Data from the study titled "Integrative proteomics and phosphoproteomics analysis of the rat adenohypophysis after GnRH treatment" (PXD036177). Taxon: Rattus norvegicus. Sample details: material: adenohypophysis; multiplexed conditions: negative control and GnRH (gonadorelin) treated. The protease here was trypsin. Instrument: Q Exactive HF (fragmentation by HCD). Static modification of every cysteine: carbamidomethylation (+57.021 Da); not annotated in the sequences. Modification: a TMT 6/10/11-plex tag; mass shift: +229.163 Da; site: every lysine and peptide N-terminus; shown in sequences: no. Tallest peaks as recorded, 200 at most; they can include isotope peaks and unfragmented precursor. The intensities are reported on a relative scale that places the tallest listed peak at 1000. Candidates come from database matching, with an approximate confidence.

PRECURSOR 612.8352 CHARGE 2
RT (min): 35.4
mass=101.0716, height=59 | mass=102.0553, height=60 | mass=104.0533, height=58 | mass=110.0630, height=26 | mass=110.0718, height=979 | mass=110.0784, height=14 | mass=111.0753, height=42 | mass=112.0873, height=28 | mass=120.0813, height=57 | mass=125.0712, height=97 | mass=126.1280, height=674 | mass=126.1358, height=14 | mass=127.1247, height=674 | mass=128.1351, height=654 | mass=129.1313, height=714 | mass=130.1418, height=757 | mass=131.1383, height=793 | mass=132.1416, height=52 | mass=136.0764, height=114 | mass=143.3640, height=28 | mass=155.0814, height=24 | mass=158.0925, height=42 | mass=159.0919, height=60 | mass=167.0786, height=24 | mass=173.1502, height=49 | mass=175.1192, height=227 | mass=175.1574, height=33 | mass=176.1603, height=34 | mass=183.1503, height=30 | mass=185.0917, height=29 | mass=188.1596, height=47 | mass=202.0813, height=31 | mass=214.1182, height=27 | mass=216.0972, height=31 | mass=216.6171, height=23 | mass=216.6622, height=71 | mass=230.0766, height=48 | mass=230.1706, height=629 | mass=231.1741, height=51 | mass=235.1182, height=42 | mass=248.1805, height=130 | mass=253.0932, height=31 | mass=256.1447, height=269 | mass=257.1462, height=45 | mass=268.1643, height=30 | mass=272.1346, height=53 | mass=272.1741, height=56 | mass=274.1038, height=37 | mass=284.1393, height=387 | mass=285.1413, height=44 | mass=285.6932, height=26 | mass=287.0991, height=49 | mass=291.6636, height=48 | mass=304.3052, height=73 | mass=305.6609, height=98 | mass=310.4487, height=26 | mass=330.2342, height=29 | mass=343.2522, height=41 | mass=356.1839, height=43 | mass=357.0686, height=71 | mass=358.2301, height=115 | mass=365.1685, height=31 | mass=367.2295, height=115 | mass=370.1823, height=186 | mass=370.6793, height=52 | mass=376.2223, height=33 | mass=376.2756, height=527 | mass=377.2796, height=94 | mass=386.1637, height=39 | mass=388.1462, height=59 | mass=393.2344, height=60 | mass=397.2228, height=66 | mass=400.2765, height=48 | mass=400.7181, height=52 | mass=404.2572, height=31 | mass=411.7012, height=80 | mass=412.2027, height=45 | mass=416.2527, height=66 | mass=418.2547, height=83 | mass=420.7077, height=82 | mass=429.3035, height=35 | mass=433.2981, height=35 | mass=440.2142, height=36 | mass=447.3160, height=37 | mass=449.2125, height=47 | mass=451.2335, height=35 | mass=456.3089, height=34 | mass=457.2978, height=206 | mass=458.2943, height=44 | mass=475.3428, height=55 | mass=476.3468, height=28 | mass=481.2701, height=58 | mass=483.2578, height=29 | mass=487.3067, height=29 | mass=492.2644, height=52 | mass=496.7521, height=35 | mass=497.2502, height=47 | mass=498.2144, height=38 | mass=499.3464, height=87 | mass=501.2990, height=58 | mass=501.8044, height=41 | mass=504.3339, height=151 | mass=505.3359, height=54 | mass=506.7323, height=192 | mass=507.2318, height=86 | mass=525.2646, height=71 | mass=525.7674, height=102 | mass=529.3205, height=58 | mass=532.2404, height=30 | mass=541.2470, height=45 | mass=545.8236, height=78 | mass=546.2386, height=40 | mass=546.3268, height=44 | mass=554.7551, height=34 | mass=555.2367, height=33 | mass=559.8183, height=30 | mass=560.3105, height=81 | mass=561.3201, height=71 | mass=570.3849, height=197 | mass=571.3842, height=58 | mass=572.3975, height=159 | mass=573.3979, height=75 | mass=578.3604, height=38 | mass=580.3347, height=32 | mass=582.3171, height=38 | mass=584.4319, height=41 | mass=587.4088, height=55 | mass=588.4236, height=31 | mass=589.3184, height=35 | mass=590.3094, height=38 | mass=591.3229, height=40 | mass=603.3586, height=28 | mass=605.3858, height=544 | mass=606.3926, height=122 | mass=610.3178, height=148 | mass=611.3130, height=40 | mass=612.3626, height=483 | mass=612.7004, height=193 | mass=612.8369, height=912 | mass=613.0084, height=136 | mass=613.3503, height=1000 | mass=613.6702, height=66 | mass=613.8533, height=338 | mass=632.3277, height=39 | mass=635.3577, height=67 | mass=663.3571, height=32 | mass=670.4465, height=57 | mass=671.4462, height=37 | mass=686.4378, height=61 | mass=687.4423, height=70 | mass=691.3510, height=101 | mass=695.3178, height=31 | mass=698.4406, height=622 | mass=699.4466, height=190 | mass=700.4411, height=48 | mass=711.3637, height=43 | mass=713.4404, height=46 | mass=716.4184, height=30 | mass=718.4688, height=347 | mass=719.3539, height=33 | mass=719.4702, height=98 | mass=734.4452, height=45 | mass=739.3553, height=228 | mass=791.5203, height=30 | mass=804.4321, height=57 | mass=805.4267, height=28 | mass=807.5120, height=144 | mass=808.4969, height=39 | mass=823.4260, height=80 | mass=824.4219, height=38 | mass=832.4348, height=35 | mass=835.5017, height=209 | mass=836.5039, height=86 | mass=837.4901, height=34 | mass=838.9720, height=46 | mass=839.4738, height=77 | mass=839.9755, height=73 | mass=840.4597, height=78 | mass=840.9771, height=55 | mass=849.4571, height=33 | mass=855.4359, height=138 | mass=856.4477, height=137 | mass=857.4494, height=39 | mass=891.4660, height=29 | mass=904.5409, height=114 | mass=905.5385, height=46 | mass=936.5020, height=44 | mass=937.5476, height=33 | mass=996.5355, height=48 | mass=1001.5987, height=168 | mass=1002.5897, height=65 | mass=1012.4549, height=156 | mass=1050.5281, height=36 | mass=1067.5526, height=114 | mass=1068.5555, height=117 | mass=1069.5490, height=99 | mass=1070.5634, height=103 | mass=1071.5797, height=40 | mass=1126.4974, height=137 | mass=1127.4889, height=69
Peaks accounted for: 175.1192 y1, 590.3094 y5, 719.3539 y6, 832.4348 y7, 393.2344 b1, 635.3577 b3, 823.4260 b5, 936.5020 b6, 158.0925 y1-NH3, 272.1346 y2-NH3, 612.8369 precursor(2+), 102.0553 E immonium, 104.0533 M immonium, 112.0873 R-NH3 immonium, 136.0764 Y immonium, 230.1706 cleaved tag, 126.1280 reporter, 126.1358 reporter, 127.1247 reporter, 128.1351 reporter, 129.1313 reporter, 130.1418 reporter, 131.1383 reporter, 132.1416 reporter iso1, 231.1741 cleaved tag iso1, 824.4219 b5 iso1
Top candidate: YLEMGINR (prob. 0.90)
Chemical formula: C51[13C]4H90N13[15N]O15S; Calculated mass: 1223.6535 Da; Precursor error: +1.9 ppm; Explained intensity: 30%; Bonds covered: 6 of 7; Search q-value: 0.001; Precursor neutral mass: 1223.656 Da; Stretches of unproven order: M4-G5
Probable co-eluting peptide: QVLQHPWITQK, charge 3, m/z 612.70; its peaks: 376.2756 y1, 457.2978 b2, 504.3339 y2, 570.3849 b3, 605.3858 y3, 698.4406 b4, 718.4688 y4, 835.5017 b5, 904.5409 y5, 1001.5987 y6